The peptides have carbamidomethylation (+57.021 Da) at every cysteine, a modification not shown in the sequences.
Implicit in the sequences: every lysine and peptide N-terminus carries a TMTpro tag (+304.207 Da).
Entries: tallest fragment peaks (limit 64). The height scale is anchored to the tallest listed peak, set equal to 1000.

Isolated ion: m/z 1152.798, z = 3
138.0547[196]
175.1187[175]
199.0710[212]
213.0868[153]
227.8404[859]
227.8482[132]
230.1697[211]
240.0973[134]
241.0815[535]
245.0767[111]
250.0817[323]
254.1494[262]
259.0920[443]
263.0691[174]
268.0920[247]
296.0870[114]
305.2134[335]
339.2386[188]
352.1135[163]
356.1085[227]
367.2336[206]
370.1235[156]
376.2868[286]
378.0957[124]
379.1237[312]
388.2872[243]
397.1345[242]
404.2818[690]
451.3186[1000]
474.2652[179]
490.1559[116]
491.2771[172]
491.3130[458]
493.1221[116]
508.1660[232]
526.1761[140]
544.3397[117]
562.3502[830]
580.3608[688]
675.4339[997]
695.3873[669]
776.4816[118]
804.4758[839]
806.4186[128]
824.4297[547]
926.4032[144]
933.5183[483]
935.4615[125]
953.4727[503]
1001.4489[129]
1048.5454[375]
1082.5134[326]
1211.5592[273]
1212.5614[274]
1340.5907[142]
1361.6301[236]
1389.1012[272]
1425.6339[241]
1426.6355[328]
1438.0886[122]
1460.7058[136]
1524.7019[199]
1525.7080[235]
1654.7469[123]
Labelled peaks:
mz,ion
451.3186,y(1)
580.3608,y(2)
695.3873,y(3)
824.4297,y(4)
953.4727,y(5)
1082.5134,y(6)
1211.5592,y(7)
1340.5907,y(8)
404.2818,b(1)
491.3130,b(2)
562.3502,b(3)
675.4339,b(4)
804.4758,b(5)
933.5183,b(6)
1048.5454,b(7)
1425.6339,b(10)
1524.7019,b(11)
806.4186,y(4)-18
935.4615,y(5)-18
544.3397,b(3)-18
1361.6301,b(10)-64
1460.7058,b(11)-64
376.2868,a(1)
776.4816,a(5)
241.0815,internal EE-18
245.0767,internal ED
259.0920,internal EE
263.0691,internal DM(ox)
378.0957,internal DM(ox)D
493.1221,internal DM(ox)DD
305.2134,tag ion
1212.5614,y(7) iso1
1426.6355,b(10) iso1
1525.7080,b(11) iso1
Leading candidate: VSALEEDM(ox)DDVES(ph)S(ph)EEEEEEDEK [firm, 99%]
Modified residues: oxidation on M8, phosphorylation on S13 and phosphorylation on S14
Molecular formula: C121[13C]14H214N26[15N]4O68P2S
Theoretical neutral mass: 3455.3757 Da
Share of listed intensity explained: 67%
Bond coverage: 17 of 22
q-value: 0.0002
Stretches of unproven order: M8-D10, E12-E15

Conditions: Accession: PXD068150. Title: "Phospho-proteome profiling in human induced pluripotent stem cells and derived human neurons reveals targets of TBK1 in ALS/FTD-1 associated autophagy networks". Source species: Homo sapiens. Enzyme: trypsin. Fragmentation method: HCD.